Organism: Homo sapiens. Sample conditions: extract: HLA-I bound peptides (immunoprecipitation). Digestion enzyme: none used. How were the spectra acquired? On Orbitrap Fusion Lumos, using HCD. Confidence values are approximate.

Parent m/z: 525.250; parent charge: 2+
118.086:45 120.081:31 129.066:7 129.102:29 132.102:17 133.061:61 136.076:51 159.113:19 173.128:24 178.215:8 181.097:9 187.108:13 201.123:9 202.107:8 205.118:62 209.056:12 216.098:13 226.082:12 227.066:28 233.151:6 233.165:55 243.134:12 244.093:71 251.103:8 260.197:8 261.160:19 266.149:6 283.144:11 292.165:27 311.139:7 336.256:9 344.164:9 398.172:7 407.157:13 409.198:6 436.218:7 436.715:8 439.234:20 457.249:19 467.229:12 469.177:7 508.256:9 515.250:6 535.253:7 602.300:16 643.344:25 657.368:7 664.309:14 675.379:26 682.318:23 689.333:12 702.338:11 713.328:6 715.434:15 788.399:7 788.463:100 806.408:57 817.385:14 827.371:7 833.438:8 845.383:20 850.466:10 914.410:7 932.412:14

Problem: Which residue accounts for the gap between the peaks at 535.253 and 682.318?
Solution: Observed 147.065, residue mass 147.068, matched to phenylalanine (F).

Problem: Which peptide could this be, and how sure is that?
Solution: DQYKFYSV
Reliability: 0.99
Other candidates: none

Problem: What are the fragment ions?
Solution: 118.086 [y1], 205.118 [y2], 515.250 [y4], 643.344 [y5], 806.408 [y6], 244.093 [b2], 407.157 [b3], 535.253 [b4], 682.318 [b5], 845.383 [b6], 932.412 [b7], 187.108 [y2-H2O], 788.399 [y6-H2O], 226.082 [b2-H2O], 227.066 [b2-NH3], 664.309 [b5-H2O], 827.371 [b6-H2O], 914.410 [b7-H2O], 216.098 [a2], 817.385 [a6], 251.103 [int. YS], 283.144 [int. FY-CO], 292.165 [int. YK], 311.139 [int. FY], 398.172 [int. FYS], 439.234 [int. YKF], 602.300 [int. YKFY], 120.081 [imm F], 136.076 [imm Y]

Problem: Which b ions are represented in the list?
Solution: b2, b3, b4, b5, b6 and b7.

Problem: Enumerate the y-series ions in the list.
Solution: y1, y2, y4, y5 and y6.

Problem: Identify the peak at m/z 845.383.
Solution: The ion observed at m/z 845.383 is b6. It represents the first 6 residues (DQYKFY), charge 1+.